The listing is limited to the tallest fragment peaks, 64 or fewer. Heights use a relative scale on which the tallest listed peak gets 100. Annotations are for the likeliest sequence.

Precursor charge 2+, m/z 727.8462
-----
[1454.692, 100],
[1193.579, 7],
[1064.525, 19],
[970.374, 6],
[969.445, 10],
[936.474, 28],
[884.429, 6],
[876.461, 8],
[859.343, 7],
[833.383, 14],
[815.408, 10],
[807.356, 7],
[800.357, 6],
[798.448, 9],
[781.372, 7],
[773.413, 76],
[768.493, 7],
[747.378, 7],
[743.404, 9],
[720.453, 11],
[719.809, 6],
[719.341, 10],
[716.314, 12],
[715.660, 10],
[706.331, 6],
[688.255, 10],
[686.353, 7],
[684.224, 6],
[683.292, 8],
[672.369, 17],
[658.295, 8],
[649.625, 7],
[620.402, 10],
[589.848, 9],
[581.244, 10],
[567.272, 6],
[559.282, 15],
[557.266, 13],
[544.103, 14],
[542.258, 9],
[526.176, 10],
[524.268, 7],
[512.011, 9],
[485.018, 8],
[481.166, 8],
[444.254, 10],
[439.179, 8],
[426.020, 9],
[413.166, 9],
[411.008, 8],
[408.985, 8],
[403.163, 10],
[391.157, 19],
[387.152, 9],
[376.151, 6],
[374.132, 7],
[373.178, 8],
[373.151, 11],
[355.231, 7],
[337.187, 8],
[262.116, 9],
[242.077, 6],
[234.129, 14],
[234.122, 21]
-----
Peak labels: 234.122 is a2 | 262.116 is b2 | 373.151 is b3-H2O | 374.132 is b3-NH3 | 391.157 is b3 | 444.254 is y4 | 524.268 is y9-NH3^2 | 542.258 is y5-NH3 | 559.282 is y5 | 672.369 is y6 | 719.341 is p-NH3^2 | 773.413 is y7 | 936.474 is y8 | 1064.525 is y9 | 1193.579 is y10 | 1454.692 is p
Proposed peptide: NFEQYTLDPATR (confidence 0.99)
PTMs: none; Elemental formula: C64H95N17O22; Theoretical neutral mass: 1453.6838 Da; Mass error: -4.1 ppm; Bond coverage: 7 of 11; Source protein: [F-actin]-monooxygenase MICAL2 (MICAL2, F1MF74); Location: 459-470; Precursor neutral mass: 1453.678 Da

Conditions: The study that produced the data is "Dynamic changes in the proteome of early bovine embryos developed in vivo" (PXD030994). In terms of species, the sample is from Bos taurus. Experimental condition: strain: Holstein (donor dams); material: pooled embryos; setting: developed in vivo; time: 8-12 cell stage. Protease: trypsin. MS/MS acquired on timsTOF Pro.